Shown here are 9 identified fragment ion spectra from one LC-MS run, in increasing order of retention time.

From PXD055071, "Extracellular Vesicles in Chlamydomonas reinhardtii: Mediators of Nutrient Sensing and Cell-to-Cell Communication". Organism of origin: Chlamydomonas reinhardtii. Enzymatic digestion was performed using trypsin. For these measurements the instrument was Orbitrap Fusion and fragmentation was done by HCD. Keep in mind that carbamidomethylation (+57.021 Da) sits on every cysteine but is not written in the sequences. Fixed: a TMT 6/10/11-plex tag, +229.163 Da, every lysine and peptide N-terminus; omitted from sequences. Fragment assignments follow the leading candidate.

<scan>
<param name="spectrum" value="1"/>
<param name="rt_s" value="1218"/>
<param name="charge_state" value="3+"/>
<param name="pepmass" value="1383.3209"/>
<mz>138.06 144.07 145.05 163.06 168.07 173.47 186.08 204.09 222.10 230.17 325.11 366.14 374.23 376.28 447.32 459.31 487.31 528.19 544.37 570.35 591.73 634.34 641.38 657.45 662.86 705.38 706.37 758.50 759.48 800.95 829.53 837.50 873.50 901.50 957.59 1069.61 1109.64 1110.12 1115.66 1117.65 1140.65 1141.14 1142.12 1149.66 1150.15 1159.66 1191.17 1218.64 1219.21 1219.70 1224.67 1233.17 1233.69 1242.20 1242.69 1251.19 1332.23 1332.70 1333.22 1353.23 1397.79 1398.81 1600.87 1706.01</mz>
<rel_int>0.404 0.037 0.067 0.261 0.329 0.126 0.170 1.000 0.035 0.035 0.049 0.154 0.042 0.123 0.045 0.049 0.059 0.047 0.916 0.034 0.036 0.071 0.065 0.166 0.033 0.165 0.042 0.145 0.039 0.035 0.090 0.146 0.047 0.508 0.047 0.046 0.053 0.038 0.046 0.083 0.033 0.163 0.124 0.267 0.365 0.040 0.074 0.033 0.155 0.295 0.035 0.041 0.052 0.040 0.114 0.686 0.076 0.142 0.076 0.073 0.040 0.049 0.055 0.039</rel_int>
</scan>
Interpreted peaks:
  376.28 y1+
  447.32 y2+
  544.37 y3+
  657.45 y4+
  758.50 y5+
  829.53 y6+
  957.59 y7+
  1115.66 y9+
  1397.79 y12+
  374.23 b2+
  487.31 b3+
  634.34 b4+
  705.38 b5+
  901.50 b7+
  1069.61 b9+
  570.35 b4-CH4SO+
  837.50 b7-CH4SO+
  459.31 a3+
  138.06 oxonium HexNAc fragment
  144.07 oxonium HexNAc fragment
  168.07 oxonium HexNAc-2H2O
  186.08 oxonium HexNAc-H2O
  204.09 oxonium HexNAc
  366.14 oxonium HexHexNAc
  528.19 oxonium Hex2HexNAc
  1149.66 Y0++
  1251.19 Y1++
  230.17 whole tag
Candidates: {"SGIM[+15.9949]APVPANGTQATLPAK plus an N-glycan near 1849 Da; its composition is open, taking the precursor as the M+1 isotope peak": "90%"}

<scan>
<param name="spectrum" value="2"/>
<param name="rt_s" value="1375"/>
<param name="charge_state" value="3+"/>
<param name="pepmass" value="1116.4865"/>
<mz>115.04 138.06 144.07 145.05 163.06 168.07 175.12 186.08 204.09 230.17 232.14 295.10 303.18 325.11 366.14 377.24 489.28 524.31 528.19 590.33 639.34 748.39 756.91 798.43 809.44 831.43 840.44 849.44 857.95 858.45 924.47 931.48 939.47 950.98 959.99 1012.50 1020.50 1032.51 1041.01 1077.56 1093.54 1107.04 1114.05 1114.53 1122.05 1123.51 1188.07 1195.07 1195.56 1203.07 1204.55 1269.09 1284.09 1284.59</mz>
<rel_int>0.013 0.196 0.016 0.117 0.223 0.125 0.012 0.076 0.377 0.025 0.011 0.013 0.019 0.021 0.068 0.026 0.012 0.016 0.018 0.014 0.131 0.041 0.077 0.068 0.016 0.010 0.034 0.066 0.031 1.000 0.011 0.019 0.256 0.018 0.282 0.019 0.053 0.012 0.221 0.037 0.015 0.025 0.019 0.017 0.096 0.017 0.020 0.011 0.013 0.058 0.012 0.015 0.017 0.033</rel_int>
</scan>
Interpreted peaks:
  175.12 y1+
  232.14 y2+
  303.18 y3+
  489.28 y5+
  377.24 b1+
  524.31 b2+
  639.34 b3+
  809.44 b5+
  138.06 oxonium HexNAc fragment
  144.07 oxonium HexNAc fragment
  168.07 oxonium HexNAc-2H2O
  186.08 oxonium HexNAc-H2O
  204.09 oxonium HexNAc
  366.14 oxonium HexHexNAc
  528.19 oxonium Hex2HexNAc
  1107.04 Y4++
  1188.07 Y5++
  230.17 whole tag
Candidates: {"FFDGLN[+1864.6342]ASVAGR": "90%"}
Residues whose order the peaks leave open: G4-L5, N6-A7, S8-V9

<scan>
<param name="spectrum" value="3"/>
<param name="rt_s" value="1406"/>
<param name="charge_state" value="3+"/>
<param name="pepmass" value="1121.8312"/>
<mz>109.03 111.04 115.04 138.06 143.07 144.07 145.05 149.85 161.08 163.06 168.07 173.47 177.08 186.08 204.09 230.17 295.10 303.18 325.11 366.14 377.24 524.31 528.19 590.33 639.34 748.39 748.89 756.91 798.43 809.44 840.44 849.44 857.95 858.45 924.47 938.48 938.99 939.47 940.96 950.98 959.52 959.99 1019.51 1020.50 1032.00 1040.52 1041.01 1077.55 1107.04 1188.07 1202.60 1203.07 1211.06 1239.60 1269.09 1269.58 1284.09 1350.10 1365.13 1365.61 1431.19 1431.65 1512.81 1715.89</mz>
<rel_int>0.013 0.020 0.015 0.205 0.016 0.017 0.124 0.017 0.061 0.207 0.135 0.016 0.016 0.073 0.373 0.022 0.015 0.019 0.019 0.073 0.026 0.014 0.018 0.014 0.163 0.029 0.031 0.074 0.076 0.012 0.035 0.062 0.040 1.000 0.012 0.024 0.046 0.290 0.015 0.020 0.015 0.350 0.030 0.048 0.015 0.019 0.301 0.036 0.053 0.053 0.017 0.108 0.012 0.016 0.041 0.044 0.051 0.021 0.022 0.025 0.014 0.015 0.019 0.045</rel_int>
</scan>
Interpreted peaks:
  303.18 y3+
  590.33 y6+
  377.24 b1+
  524.31 b2+
  639.34 b3+
  809.44 b5+
  138.06 oxonium HexNAc fragment
  144.07 oxonium HexNAc fragment
  168.07 oxonium HexNAc-2H2O
  186.08 oxonium HexNAc-H2O
  204.09 oxonium HexNAc
  366.14 oxonium HexHexNAc
  528.19 oxonium Hex2HexNAc
  756.91 Y0++
  858.45 Y1++
  959.99 Y2++
  1041.01 Y3++
  1203.07 Y5++
  1512.81 Y0+
  1715.89 Y1+
  230.17 whole tag
Candidates: {"FFDGLNTSVAGR with an N-glycan of about 1851 Da, composition not settled": "90%"}

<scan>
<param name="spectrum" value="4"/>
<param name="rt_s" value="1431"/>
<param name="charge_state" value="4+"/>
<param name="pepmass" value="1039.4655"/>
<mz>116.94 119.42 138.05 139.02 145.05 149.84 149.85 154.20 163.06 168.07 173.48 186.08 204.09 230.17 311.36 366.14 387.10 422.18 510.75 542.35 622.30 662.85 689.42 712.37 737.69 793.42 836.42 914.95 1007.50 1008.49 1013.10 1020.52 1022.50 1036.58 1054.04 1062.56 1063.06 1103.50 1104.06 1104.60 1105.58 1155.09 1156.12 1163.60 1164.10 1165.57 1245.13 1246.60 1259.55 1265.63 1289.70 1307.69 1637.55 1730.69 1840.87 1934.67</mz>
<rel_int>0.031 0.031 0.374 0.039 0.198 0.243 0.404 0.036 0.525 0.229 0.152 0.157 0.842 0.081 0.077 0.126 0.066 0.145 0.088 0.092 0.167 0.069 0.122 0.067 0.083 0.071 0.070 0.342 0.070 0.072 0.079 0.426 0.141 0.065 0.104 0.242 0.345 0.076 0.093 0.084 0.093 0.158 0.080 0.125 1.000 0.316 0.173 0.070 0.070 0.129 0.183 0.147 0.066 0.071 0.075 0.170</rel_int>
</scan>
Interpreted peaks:
  422.18 y3+
  622.30 y5+
  836.42 y7+
  1020.52 y9+
  510.75 y9++
  542.35 b4+
  689.42 b5+
  1104.60 b9+
  138.05 oxonium HexNAc fragment
  168.07 oxonium HexNAc-2H2O
  186.08 oxonium HexNAc-H2O
  204.09 oxonium HexNAc
  366.14 oxonium HexHexNAc
  1062.56 Y0++
  1164.10 Y1++
  1265.63 Y2++
  230.17 whole tag
  1063.06 Y0++ isotope
Candidates: {"VAAAFN[+2028.7404]VSDPSTITVSCR selected as M+2": "90%"}
Species: Chlamydomonas reinhardtii
Residues whose order the peaks leave open: V1-A4, N6-D9, P10-S11, T12-I13, T14-V15, S16-R18

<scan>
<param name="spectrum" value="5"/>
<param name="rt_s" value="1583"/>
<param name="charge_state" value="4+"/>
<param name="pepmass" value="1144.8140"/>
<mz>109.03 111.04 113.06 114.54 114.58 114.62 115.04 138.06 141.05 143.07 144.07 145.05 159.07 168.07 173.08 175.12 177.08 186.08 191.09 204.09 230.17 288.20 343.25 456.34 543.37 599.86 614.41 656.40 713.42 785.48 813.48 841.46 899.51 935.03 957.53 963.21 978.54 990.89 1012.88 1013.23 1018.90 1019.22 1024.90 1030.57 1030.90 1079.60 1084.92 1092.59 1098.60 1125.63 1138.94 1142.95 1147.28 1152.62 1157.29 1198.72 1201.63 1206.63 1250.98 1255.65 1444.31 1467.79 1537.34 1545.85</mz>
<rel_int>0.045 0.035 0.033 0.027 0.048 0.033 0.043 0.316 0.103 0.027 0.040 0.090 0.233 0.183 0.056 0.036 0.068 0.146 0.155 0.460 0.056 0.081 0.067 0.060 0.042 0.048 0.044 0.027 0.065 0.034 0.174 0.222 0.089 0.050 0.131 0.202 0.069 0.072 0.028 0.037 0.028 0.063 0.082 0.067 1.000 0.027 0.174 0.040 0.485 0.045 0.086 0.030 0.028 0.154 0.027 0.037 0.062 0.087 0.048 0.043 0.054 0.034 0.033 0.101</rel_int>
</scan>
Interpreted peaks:
  175.12 y1+
  288.20 y2+
  841.46 y7+
  1198.72 y8+
  599.86 y8++
  656.40 y9++
  713.42 y10++
  813.48 y12++
  899.51 y14++
  935.03 y15++
  978.54 y16++
  343.25 b1+
  456.34 b2+
  543.37 b3+
  614.41 b4+
  785.48 b6+
  138.06 oxonium HexNAc fragment
  144.07 oxonium HexNAc fragment
  168.07 oxonium HexNAc-2H2O
  186.08 oxonium HexNAc-H2O
  204.09 oxonium HexNAc
  963.21 Y0+++
  1030.90 Y1+++
  1098.60 Y2+++
  1147.28 Y2+Fuc+++
  1152.62 Y3+++
  1206.63 Y4+++
  1444.31 Y0++
  1545.85 Y1++
  230.17 whole tag
Candidates: {"LLSAGNFSAGDTVNIKPQQAELR, glycosylated (about 1687 Da of glycan, composition uncertain), taking the precursor as the M+2 isotope peak": "90%"}

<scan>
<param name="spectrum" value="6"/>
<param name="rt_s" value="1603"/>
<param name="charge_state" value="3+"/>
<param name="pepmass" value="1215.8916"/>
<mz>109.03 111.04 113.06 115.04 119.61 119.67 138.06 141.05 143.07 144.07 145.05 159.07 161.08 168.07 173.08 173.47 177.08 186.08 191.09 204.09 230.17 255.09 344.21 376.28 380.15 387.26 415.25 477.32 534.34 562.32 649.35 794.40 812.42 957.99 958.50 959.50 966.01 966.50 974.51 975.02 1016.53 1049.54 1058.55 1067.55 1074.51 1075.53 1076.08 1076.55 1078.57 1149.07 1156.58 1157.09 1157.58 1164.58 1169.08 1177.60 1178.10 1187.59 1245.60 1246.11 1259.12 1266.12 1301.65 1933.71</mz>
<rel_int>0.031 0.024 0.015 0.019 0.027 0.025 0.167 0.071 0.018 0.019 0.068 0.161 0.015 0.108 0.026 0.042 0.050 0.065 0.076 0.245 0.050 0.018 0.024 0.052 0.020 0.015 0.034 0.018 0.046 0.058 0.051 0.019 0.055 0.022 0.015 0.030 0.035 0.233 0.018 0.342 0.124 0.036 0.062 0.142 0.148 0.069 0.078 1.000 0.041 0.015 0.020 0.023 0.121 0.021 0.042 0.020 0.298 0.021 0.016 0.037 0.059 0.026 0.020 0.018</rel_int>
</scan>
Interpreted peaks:
  376.28 y1+
  477.32 y2+
  534.34 y3+
  344.21 b1+
  415.25 b2+
  562.32 b3+
  649.35 b4+
  812.42 b5+
  959.50 b6+
  1074.51 b7+
  1187.59 b8+
  1301.65 b9+
  794.40 b5-H2O+
  387.26 a2+
  138.06 oxonium HexNAc fragment
  144.07 oxonium HexNAc fragment
  168.07 oxonium HexNAc-2H2O
  186.08 oxonium HexNAc-H2O
  204.09 oxonium HexNAc
  975.02 Y0++
  1076.55 Y1++
  1178.10 Y2++
  1259.12 Y3++
  230.17 whole tag
Candidates: {"NAFSYFDLNNGTK carrying about 1696 Da of N-glycan of unsettled composition, taking the precursor as the M+1 isotope peak": "90%"}

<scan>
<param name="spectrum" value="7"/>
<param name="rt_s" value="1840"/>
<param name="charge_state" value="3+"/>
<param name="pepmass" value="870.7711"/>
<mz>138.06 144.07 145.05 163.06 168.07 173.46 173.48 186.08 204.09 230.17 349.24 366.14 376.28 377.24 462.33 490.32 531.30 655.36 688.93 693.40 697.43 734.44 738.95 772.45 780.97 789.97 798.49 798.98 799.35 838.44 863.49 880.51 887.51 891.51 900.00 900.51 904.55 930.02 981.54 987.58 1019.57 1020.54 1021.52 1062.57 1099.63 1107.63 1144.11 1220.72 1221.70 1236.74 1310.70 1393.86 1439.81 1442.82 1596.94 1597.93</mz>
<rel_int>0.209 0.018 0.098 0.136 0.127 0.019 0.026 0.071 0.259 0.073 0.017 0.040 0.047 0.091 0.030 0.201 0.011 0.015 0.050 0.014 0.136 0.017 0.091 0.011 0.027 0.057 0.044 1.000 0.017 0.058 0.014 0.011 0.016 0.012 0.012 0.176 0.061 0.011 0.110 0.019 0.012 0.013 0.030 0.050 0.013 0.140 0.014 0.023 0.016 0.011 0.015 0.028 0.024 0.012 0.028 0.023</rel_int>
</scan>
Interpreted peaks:
  376.28 y1+
  377.24 b1+
  490.32 b2+
  734.44 b4+
  904.55 b6+
  887.51 y6-NH3+
  349.24 a1+
  462.33 a2+
  138.06 oxonium HexNAc fragment
  144.07 oxonium HexNAc fragment
  168.07 oxonium HexNAc-2H2O
  186.08 oxonium HexNAc-H2O
  204.09 oxonium HexNAc
  366.14 oxonium HexHexNAc
  697.43 Y0++
  798.98 Y1++
  900.51 Y2++
  981.54 Y3++
  1062.57 Y4++
  1393.86 Y0+
  1596.94 Y1+
  230.17 whole tag
Candidates: {"FIPFGLN[+1216.4229]K": "90%"}
Species: Chlamydomonas reinhardtii
Residues whose order the peaks leave open: P3-F4, G5-L6

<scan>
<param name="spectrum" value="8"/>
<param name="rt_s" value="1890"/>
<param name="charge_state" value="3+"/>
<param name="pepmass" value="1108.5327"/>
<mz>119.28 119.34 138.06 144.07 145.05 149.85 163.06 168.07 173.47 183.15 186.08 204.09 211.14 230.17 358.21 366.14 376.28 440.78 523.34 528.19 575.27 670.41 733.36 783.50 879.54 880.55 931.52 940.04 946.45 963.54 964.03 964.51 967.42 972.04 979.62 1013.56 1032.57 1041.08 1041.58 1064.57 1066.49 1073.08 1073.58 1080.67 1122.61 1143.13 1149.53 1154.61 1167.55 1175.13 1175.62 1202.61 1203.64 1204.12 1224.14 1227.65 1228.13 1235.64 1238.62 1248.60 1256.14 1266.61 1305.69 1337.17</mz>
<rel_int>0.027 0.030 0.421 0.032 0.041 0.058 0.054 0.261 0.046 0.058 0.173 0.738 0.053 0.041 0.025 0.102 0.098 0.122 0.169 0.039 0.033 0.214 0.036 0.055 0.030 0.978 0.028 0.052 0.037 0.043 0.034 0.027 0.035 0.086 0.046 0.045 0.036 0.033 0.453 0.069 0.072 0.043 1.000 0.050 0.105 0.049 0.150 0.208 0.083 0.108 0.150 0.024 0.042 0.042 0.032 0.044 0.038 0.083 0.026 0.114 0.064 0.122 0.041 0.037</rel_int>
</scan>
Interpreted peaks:
  376.28 y1+
  523.34 y2+
  670.41 y3+
  783.50 y4+
  880.55 y5+
  440.78 y5++
  979.62 y6+
  1080.67 y7+
  946.45 b7-H2O+
  138.06 oxonium HexNAc fragment
  144.07 oxonium HexNAc fragment
  168.07 oxonium HexNAc-2H2O
  186.08 oxonium HexNAc-H2O
  204.09 oxonium HexNAc
  366.14 oxonium HexHexNAc
  528.19 oxonium Hex2HexNAc
  972.04 Y0++
  1073.58 Y1++
  1175.13 Y2++
  1256.14 Y3++
  1337.17 Y4++
  183.15 internal-PL-CO
  211.14 internal-PL
  358.21 internal-PLF
  230.17 whole tag
Candidates: {"ANDSM[+15.9949]VTVPLFFK, glycosylated (about 1379 Da of glycan, composition uncertain), taking the precursor as the M+2 isotope peak": "90%"}

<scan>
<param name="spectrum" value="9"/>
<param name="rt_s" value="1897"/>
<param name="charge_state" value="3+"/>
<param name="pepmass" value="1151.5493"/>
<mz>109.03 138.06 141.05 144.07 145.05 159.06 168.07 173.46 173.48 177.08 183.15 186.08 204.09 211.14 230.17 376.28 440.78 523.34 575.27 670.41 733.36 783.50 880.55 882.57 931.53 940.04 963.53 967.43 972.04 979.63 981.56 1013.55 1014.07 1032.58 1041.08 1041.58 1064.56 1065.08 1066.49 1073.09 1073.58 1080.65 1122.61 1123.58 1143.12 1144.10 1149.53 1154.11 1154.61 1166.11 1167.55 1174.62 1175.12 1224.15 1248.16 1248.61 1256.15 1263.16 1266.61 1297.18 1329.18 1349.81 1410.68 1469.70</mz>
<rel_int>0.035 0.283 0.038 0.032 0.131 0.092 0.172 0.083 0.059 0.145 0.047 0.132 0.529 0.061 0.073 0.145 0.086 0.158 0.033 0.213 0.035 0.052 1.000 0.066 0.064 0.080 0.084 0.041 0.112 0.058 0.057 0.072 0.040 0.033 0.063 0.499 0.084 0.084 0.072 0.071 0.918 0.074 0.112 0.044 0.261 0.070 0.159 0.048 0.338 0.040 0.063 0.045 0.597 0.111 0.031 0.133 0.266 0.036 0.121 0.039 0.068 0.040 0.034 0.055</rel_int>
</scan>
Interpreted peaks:
  376.28 y1+
  523.34 y2+
  670.41 y3+
  783.50 y4+
  880.55 y5+
  440.78 y5++
  979.63 y6+
  138.06 oxonium HexNAc fragment
  144.07 oxonium HexNAc fragment
  168.07 oxonium HexNAc-2H2O
  186.08 oxonium HexNAc-H2O
  204.09 oxonium HexNAc
  1248.16 Y3++
  1329.18 Y4++
  230.17 whole tag
Candidates: {"ANDSMVTVPLFFK plus an N-glycan near 1525 Da; its composition is open, taking the precursor as the M+1 isotope peak": "90%"}